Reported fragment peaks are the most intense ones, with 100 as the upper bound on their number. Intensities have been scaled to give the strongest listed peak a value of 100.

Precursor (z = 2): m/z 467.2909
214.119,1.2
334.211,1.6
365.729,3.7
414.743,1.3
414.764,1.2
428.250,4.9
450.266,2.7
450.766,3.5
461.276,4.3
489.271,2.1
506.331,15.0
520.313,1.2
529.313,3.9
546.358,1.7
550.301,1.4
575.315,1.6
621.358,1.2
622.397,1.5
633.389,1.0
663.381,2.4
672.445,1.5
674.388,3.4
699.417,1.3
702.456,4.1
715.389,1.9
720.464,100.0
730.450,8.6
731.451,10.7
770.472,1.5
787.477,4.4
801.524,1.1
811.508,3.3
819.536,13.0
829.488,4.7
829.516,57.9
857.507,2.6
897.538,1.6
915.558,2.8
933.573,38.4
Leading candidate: NVK[hydroxyisobutyryl]FVLK (prob. 90%)
Formula: C45H76N10O11
Monoisotopic mass: 932.5695 Da
Precursor mass error: -2.4 ppm
Backbone bonds with an ion: 6 of 6
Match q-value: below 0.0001
From protein: Translocon-associated protein subunit gamma (Ssr3, Q9DCF9)
Position in protein: 79-85
Neutral mass: 932.567 Da
Marked peaks:
mz,ion
214.119,b2
428.250,b3
461.276,int(VK[hydroxyisobutyryl]F)
506.331,y4
575.315,b4
674.388,b5
720.464,y5
787.477,b6
819.536,y6
933.573,precursor

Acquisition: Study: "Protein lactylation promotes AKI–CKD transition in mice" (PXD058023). Sampled organism(s): Mus musculus. Sample conditions: material: kidney. Protein cleavage by trypsin. Acquisition was done on timsTOF Pro. Processing: isotope clusters collapsed and converted to charge 1; other peaks left as measured.